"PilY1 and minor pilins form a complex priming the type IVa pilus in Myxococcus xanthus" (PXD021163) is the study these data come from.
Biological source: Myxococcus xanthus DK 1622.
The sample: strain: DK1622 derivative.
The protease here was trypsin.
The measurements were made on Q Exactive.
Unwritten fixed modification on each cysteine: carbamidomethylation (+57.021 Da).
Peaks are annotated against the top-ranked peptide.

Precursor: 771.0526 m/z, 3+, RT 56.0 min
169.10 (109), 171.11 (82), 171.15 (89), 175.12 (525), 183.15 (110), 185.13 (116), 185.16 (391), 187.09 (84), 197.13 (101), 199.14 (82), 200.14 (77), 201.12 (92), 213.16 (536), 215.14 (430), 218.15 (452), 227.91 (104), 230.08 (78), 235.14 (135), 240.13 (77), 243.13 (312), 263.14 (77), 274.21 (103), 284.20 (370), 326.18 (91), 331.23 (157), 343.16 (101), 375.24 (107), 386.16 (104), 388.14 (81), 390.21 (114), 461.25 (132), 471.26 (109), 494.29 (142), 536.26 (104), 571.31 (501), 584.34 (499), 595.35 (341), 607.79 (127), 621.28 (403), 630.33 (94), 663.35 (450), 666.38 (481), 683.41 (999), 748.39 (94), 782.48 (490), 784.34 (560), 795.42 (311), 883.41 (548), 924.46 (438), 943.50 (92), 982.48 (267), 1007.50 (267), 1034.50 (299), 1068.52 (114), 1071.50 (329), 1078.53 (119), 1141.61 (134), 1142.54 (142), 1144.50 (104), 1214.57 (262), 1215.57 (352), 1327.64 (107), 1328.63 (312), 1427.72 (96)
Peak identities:
b6 683.41
b5 584.34
b7 782.48
y6 666.38
y2 218.15
y8 924.46
y5 595.35
y9 1071.50
y7 795.42
y9-CH4SO 1007.50
y3 331.23
y10 1142.54
y4 494.29
b4 471.26
y9++ 536.26
internal QDV 343.16
y2-NH3 201.12
internal GGD 230.08
b2-NH3 240.13
y2-H2O 200.14
Call: KQDVLVVGGGDTAM(ox)EEATYLAK (99%)
Elemental formula: C99H163N25O36S
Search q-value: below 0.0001
From protein: Thioredoxin reductase (trxB, Q1DAY1)
Location: 154-175
Taxon: Myxococcus xanthus
Stretches of unproven order: K1-V4, G8-T12, A21-K22